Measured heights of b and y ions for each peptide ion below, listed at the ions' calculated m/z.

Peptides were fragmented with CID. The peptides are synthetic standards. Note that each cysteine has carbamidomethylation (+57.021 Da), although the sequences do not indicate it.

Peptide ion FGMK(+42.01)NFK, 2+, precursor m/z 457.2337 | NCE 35
147.113/6% = y1+, 205.097/30% = b2+, 294.181/12% = y2+, 336.138/5% = b3+, 355.189/44% = y5++,
383.699/13% = y6++, 408.224/31% = y3+, 506.243/12% = b4+, 578.330/74% = y4+, 620.286/7% = b5+,
709.370/83% = y5+, 766.392/100% = y6+, 767.354/34% = b6+

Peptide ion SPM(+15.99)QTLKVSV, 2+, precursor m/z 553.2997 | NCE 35
185.092/4% = b2+, 205.118/45% = y2+, 304.187/13% = y3+, 332.127/3% = b3+, 401.710/18% = b7++,
432.282/33% = y4+, 451.244/40% = b8++, 460.186/15% = b4+, 461.257/62% = y8++, 494.760/100% = b9++,
509.784/33% = y9++, 545.366/50% = y5+, 561.234/8% = b5+, 646.413/27% = y6+, 674.318/49% = b6+,
774.472/18% = y7+, 802.413/42% = b7+, 901.481/90% = b8+, 921.507/11% = y8+, 988.513/12% = b9+

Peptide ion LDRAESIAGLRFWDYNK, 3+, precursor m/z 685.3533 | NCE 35
261.156/2% = y2+, 424.219/14% = y3+, 539.246/1% = y4+, 585.299/3% = b5+, 591.833/4% = b11++,
665.367/2% = b12++, 672.331/1% = b6+, 735.380/2% = y12++, 758.407/6% = b13++, 785.415/1% = b7+,
799.902/1% = y13++, 815.920/100% = b14++, 835.420/1% = y14++, 856.452/1% = b8+, 872.394/1% = y6+,
897.452/22% = b15++, 954.474/34% = b16++

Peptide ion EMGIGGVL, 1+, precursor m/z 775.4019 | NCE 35
318.112/1% = b3+, 345.213/3% = y4+, 431.196/5% = b4+, 458.297/4% = y5+, 488.217/4% = b5+,
515.319/21% = y6+, 545.239/7% = b6+, 644.307/100% = b7+, 646.359/1% = y7+

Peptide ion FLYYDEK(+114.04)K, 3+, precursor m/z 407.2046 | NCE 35
147.113/7% = y1+, 195.129/1% = y2++, 261.160/30% = b2+, 317.164/3% = y4++, 389.251/32% = y2+,
398.695/31% = y5++, 424.223/5% = b3+, 480.227/100% = y6++, 518.293/7% = y3+, 536.769/12% = y7++,
587.286/4% = b4+, 633.320/13% = y4+, 702.313/3% = b5+, 796.384/3% = y5+

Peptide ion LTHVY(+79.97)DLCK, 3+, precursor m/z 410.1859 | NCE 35
147.113/4% = y1+, 210.617/1% = y3++, 215.139/3% = b2+, 226.137/2% = b4++, 307.143/8% = y2+,
347.652/9% = b5++, 352.198/9% = b3+, 389.646/5% = y5++, 405.165/1% = b6++, 420.228/8% = y3+,
439.180/10% = y6++, 451.266/5% = b4+, 461.707/2% = b7++, 507.709/23% = y7++, 535.254/14% = y4+,
541.722/7% = b8++, 558.233/100% = y8++, 778.284/8% = y5+, 809.323/2% = b6+, 877.353/5% = y6+,
922.407/2% = b7+

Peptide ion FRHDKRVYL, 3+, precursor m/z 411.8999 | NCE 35
132.102/8% = y1+, 221.121/7% = b3++, 278.635/22% = b4++, 295.165/9% = y2+, 304.177/12% = b2+,
339.719/100% = y5++, 342.682/9% = b5++, 394.234/16% = y3+, 397.232/96% = y6++, 420.733/9% = b6++,
441.236/10% = b3+, 465.761/12% = y7++, 470.267/13% = b7++, 543.812/15% = y8++, 550.335/14% = y4+,
551.799/53% = b8++, 556.263/72% = b4+, 678.430/15% = y5+, 793.457/2% = y6+

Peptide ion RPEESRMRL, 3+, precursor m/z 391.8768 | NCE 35
254.161/4% = b2+, 331.692/100% = y5++, 378.193/2% = b6++, 383.204/5% = b3+, 419.243/3% = y3+,
460.735/2% = y7++, 509.261/9% = y8++, 512.246/34% = b4+, 521.764/2% = b8++

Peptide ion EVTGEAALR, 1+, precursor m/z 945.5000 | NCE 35
288.203/2% = y2+, 359.240/4% = y3+, 430.277/18% = y4+, 559.320/2% = y5+, 587.267/2% = b6+,
616.341/3% = y6+, 658.304/3% = b7+, 717.389/100% = y7+, 771.388/1% = b8+, 816.457/18% = y8+

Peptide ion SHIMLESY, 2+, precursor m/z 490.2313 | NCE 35
182.081/51% = y1+, 225.098/2% = b2+, 269.113/74% = y2+, 338.182/4% = b3+, 398.156/16% = y3+,
399.694/15% = b7++, 469.223/11% = b4+, 511.240/6% = y4+, 582.307/28% = b5+, 642.280/3% = y5+,
711.349/100% = b6+, 755.364/1% = y6+, 798.381/77% = b7+

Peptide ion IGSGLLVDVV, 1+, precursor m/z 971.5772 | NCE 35
428.250/4% = b5+, 541.334/7% = b6+, 544.334/3% = y5+, 640.403/27% = b7+, 714.440/3% = y7+,
755.430/55% = b8+, 801.472/3% = y8+, 854.498/100% = b9+, 858.493/3% = y9+

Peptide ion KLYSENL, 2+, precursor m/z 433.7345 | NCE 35
132.102/13% = y1+, 242.186/19% = b2+, 246.145/35% = y2+, 311.166/2% = b5++, 368.187/25% = b6++,
375.187/23% = y3+, 405.250/87% = b3+, 462.219/59% = y4+, 492.282/10% = b4+, 621.324/54% = b5+,
625.283/20% = y5+, 735.367/100% = b6+

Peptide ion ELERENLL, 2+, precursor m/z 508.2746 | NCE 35
243.134/4% = b2+, 245.186/13% = y2+, 359.229/2% = y3+, 372.177/1% = b3+, 386.185/5% = b6++,
442.727/100% = b7++, 443.753/3% = y7++, 488.271/5% = y4+, 528.278/4% = b4+, 644.373/8% = y5+,
657.320/4% = b5+, 771.363/15% = b6+, 773.415/11% = y6+, 884.447/22% = b7+

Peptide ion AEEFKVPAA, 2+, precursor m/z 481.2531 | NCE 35
201.087/54% = b2+, 258.145/57% = y3+, 330.130/20% = b3+, 357.213/10% = y4+, 381.213/13% = y7++,
401.211/13% = b7++, 436.729/43% = b8++, 445.735/8% = y8++, 605.293/10% = b5+, 632.377/44% = y6+,
704.361/64% = b6+, 761.419/100% = y7+, 801.414/2% = b7+, 872.451/11% = b8+